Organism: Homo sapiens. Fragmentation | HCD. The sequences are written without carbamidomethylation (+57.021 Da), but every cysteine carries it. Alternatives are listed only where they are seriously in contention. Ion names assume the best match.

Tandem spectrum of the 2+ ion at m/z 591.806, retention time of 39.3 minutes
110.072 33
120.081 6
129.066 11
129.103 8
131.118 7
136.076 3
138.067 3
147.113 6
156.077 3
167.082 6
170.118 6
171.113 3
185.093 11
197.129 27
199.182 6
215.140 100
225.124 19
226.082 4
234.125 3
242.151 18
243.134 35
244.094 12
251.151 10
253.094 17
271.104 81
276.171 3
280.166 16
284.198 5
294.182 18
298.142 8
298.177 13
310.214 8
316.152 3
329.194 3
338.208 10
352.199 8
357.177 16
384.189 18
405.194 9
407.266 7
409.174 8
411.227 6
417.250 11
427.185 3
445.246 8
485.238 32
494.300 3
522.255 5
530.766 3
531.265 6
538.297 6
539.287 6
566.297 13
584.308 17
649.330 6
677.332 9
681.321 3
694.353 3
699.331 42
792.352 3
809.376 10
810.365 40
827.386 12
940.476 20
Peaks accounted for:
y2	271.104
y3	384.189
y4	485.238
y5	584.308
y6	699.331
y7	827.386
y8	940.476
b2	243.134
y2-H2O	253.094
y5-H2O	566.297
y6-H2O	681.321
y7-H2O	809.376
y7-NH3	810.365
y7-H2O(2+)	405.194
b2-H2O	225.124
b3-H2O	338.208
a2	215.140
internal IQ	242.151
internal QD	244.094
internal LH	251.151
internal DVT-H2O	298.142
internal DVT	316.152
internal TLH	352.199
internal IQD	357.177
H immonium	110.072
Likeliest peptide: EIIQDVTLHD
Estimated probability: 0.99
Elemental formula: C51H83N13O19
Calculated monoisotopic mass: 1181.5928 Da
Backbone bonds with an ion: 7 of 9
Measured neutral mass: 1181.597 Da
Order not fixed by the main ion series: E1-I2, H9-D10